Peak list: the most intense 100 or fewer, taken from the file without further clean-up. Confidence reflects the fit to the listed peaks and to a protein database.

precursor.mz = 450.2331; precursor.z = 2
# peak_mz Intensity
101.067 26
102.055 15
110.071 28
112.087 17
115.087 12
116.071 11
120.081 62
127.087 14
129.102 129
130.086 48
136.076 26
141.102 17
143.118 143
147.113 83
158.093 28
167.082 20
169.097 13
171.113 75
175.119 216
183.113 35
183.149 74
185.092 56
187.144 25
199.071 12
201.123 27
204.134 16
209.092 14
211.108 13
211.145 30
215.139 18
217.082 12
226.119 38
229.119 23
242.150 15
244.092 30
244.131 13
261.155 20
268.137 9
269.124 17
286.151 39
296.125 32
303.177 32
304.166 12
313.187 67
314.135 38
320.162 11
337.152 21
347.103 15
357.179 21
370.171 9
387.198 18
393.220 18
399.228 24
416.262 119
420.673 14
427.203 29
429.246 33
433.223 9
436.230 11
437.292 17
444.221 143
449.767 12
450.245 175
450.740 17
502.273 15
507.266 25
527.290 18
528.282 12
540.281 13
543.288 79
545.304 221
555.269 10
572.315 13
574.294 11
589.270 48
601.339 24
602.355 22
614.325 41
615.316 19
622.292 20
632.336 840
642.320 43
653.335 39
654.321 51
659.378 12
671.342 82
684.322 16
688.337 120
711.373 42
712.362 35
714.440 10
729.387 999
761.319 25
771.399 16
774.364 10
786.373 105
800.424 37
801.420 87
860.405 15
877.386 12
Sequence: IDQVGPDR, very high
Modified residues: none; Formula: C37H62N12O14; Mass error: +0.9 ppm; Backbone bonds with an ion: 6 of 7
Fragment annotation:
- immonium R-NH3, 112.087
- y1-NH3, 158.093
- y1, 175.119
- a2, 201.123
- b2-H2O, 211.108
- b2, 229.119
- b3, 357.179
- y3-NH3, 370.171
- y3, 387.198
- y4, 444.221
- y5, 543.288
- y6-H2O, 653.335
- y6-NH3, 654.321
- y6, 671.342
- y7, 786.373
Looks chimeric with: VAPSEIQR, charge 2, m/z 450.25; its peaks: b2 171.113, y2 303.177, y3 416.262, y4 545.304, y5 632.336, y6 729.387, y7 800.424

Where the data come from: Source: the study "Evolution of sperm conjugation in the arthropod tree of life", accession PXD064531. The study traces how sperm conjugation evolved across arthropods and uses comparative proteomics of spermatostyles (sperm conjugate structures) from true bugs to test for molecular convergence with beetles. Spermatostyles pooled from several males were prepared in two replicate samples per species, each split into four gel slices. Spermatostyles microdissected from seminal vesicles, sperm removed, solubilised in Laemmli buffer, separated by SDS-PAGE into 4 slices, in-gel trypsin digestion; nanoLC C18 90 min gradient on Orbitrap Fusion Lumos, data-dependent top-20 CID MS/MS. Conditions of this sample: organism: Cuerna striata; material: spermatostyles (pooled from several males); extract: SDS-PAGE gel slice, in-gel tryptic digest; fraction: gel slice 2. enzyme=trypsin. Acquisition instrument: Orbitrap Fusion Lumos.